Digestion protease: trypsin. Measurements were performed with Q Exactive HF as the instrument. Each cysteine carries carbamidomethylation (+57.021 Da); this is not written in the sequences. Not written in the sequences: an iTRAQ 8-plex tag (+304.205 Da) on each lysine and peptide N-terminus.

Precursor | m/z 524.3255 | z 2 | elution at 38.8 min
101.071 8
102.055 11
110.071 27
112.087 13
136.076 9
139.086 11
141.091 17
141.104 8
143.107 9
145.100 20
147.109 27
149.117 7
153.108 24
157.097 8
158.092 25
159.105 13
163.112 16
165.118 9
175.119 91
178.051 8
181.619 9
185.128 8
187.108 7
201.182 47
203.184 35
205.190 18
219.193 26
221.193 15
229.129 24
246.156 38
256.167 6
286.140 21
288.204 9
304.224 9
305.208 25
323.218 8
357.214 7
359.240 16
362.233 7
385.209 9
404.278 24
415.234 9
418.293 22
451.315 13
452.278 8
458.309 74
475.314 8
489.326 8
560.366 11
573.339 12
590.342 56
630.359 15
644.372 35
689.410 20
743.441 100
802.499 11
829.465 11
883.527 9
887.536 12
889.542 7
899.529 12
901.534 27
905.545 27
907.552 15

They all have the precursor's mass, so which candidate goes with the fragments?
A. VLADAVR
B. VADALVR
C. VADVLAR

Candidate C. Matched ions (b and y): 3 for A, 7 for B and 11 for C.

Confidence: 99%
Interpreted peaks:
175.119: y1
246.156: y2
359.240: y3
458.309: y4
573.339: y5
644.372: y6
404.278: b1
475.314: b2
590.342: b3
689.410: b4
802.499: b5
158.092: y1-NH3
229.129: y2-NH3
286.140: internal ADV
112.087: imm(R-NH3)